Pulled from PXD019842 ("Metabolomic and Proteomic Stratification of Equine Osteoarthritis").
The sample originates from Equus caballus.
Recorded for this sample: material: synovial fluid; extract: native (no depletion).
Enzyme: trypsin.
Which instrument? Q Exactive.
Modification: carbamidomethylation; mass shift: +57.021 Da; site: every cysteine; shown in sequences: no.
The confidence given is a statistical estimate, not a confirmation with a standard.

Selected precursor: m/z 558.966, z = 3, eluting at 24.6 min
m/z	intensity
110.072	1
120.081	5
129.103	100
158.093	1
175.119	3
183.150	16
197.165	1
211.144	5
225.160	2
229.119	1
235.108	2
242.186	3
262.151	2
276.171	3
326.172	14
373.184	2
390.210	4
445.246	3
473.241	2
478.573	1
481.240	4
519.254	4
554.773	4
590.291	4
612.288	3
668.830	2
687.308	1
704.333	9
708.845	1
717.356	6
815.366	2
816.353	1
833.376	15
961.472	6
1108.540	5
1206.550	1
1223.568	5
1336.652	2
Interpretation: LKPLDFKENAEQSR (very strong)
Mods: none; Theoretical neutral mass: 1673.8737 Da; Intensity explained: 46%; Bond coverage: 12 of 13; Species: Equus caballus
Interpreted peaks:
- 833.38: y7
- 326.17: internal PLD
- 704.33: y6
- 961.47: y8
- 717.36: y12 2+
- 1223.57: y10
- 1108.54: y9
- 120.08: Imm-F
- 554.77: y9 2+
- 590.29: y5
- 519.25: y4
- 481.24: y8 2+
- 390.21: y3
- 612.29: y10 2+
- 175.12: y1
- 242.19: b2
- 668.83: y11 2+
- 262.15: y2
- 373.18: y3-NH3
- 225.16: b2-NH3
- 1336.65: y11
- 473.24: internal PLDF
- 815.37: y7-H2O
- 158.09: y1-NH3
- 816.35: y7-NH3
- 478.57: y12 3+
- 708.85: y12-NH3 2+
- 687.31: y6-NH3
- 1206.55: y10-NH3